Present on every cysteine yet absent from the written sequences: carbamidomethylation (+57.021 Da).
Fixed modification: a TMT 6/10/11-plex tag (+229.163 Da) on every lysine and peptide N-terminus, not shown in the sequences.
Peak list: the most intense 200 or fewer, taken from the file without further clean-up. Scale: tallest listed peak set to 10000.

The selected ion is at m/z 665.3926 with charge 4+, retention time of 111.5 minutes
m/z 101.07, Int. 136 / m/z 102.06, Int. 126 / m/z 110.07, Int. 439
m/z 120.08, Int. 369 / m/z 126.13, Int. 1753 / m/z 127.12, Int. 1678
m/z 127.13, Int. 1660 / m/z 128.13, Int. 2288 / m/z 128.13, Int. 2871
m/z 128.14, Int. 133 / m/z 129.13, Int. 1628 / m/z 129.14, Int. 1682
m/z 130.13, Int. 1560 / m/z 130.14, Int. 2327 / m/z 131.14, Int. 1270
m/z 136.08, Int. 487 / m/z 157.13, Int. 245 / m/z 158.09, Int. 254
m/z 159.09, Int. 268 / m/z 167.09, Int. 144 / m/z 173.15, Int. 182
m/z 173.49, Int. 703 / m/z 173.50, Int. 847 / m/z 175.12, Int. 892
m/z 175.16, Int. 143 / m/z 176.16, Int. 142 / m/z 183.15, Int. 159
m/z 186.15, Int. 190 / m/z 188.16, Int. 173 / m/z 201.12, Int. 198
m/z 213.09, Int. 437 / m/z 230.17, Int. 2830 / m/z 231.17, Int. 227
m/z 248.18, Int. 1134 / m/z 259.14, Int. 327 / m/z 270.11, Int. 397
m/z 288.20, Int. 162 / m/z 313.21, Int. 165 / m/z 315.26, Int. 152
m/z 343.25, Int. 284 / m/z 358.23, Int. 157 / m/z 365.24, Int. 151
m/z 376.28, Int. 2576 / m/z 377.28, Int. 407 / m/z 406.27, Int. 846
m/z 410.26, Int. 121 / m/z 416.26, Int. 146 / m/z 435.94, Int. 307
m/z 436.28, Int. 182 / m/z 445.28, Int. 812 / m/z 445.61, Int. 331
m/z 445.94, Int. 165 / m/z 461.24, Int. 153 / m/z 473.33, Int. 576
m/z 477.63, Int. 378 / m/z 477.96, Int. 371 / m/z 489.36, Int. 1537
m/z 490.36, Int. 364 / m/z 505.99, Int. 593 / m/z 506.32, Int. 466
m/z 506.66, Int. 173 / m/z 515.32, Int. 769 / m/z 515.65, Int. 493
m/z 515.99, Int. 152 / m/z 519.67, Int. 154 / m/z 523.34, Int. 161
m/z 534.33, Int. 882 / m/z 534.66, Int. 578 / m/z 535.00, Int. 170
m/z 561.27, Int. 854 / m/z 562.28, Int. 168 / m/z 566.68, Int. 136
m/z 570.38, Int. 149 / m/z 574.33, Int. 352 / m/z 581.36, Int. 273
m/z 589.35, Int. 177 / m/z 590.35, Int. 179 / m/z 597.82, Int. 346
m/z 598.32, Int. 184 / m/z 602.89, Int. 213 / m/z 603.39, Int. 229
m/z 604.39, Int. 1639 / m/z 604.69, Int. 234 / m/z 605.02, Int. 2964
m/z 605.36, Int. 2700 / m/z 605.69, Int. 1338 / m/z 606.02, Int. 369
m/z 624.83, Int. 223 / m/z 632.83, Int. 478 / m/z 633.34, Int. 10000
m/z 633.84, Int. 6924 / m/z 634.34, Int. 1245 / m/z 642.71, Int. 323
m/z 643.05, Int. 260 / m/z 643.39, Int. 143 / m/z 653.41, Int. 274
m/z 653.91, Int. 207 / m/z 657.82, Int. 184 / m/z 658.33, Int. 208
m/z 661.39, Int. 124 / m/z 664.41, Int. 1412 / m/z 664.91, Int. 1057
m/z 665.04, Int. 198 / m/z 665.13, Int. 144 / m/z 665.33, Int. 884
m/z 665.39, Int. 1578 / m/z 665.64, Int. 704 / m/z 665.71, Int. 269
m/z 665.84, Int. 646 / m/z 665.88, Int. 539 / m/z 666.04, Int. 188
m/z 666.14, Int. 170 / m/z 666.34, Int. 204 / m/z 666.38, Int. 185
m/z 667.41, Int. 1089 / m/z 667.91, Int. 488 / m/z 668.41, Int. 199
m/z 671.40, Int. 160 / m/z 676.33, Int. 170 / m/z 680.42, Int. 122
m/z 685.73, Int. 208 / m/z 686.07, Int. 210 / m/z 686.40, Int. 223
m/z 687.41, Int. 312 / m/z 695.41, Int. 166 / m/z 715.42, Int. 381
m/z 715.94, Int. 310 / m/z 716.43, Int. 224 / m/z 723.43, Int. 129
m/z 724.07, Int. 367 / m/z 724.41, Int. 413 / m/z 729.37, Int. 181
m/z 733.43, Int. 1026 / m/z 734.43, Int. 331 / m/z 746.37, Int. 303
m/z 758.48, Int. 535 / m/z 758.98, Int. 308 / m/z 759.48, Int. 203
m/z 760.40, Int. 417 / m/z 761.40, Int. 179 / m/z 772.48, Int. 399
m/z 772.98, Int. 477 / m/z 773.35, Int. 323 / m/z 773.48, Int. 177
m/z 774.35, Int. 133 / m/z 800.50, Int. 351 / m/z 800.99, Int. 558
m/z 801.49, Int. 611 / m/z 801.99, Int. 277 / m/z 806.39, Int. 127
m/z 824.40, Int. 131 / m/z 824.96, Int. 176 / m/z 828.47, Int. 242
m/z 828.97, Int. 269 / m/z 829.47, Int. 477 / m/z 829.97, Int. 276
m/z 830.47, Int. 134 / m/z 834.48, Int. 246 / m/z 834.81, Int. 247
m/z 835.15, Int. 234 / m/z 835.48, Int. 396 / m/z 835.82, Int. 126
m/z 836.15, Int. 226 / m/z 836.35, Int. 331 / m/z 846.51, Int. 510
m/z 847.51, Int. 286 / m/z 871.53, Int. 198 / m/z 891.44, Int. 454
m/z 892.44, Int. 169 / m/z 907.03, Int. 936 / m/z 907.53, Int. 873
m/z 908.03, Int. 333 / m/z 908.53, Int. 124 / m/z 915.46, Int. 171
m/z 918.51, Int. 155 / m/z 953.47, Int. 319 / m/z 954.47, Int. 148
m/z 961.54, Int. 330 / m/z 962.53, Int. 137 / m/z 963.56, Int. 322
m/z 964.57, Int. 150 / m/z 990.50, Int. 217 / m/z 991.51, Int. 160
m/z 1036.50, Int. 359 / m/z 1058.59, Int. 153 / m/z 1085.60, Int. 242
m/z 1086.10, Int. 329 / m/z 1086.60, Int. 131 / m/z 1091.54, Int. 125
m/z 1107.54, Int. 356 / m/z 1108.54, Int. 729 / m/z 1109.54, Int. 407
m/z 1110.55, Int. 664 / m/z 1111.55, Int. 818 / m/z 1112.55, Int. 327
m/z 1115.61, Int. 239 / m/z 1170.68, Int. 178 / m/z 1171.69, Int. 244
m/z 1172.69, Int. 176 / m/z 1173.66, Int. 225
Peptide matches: {"KMEKEPLGPDLEDLK": "99%"}
Mods: only the fixed ones; Formula: C108[13C]16H208N22[15N]4O34S; Error: -2.7 ppm; Share of listed intensity explained: 49%; Bonds covered: 12 of 14; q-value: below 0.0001; Measured neutral mass: 2657.541 Da; Order not fixed by the main ion series: K1-E3
Fragment assignments:
102.06 → imm(E)
126.13 → tag reporter
127.12 → tag reporter
127.13 → tag reporter
128.13 → tag reporter
128.13 → tag reporter
128.14 → tag reporter
129.13 → tag reporter
129.14 → tag reporter
130.13 → tag reporter
130.14 → tag reporter
131.14 → tag reporter
230.17 → whole tag
231.17 → whole tag 13C
270.11 → int. GPD
376.28 → y1
377.28 → y1 13C
445.28 → b5^3
445.61 → b5^3 13C
445.94 → b5^3 13C2
477.63 → b6^3
477.96 → b6^3 13C
489.36 → y2
490.36 → y2 13C
515.32 → b7^3
515.65 → b7^3 13C
515.99 → b7^3 13C2
534.33 → b8^3
534.66 → b8^3 13C
535.00 → b8^3 13C2
566.68 → b9^3
602.89 → b4^2
603.39 → b4^2 13C
604.39 → y3
604.69 → y12^3
605.02 → b10^3
605.36 → b10^3 13C
605.69 → b10^3 13C2
606.02 → b10^3 13C3
642.71 → b11^3
643.05 → b11^3 13C
643.39 → b11^3 13C2
667.41 → b5^2
667.91 → b5^2 13C
668.41 → b5^2 13C2
685.73 → b12^3
686.07 → b12^3 13C
686.40 → b12^3 13C2
715.42 → y4-H2O
715.94 → b6^2
716.43 → y4-H2O 13C
724.07 → b13^3
724.41 → b13^3 13C
733.43 → y4
734.43 → y4 13C
772.48 → b7^2
772.98 → b7^2 13C
773.48 → b7^2 13C2
800.99 → b8^2
801.49 → b8^2 13C
801.99 → b8^2 13C2
846.51 → y5
847.51 → y5 13C
907.03 → b10^2
907.53 → b10^2 13C
908.03 → b10^2 13C2
908.53 → b10^2 13C3
961.54 → y6
962.53 → y13-NH3^2
963.56 → b11^2
1058.59 → y7
1085.60 → b13^2
1086.10 → b13^2 13C
1086.60 → b13^2 13C2
1115.61 → y8

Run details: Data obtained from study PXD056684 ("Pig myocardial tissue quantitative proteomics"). Sample organism: Sus scrofa domesticus. Sample details: strain: Large White; material: myocardial tissue. The digest was prepared with trypsin. MS/MS on Orbitrap Fusion, fragmentation by HCD.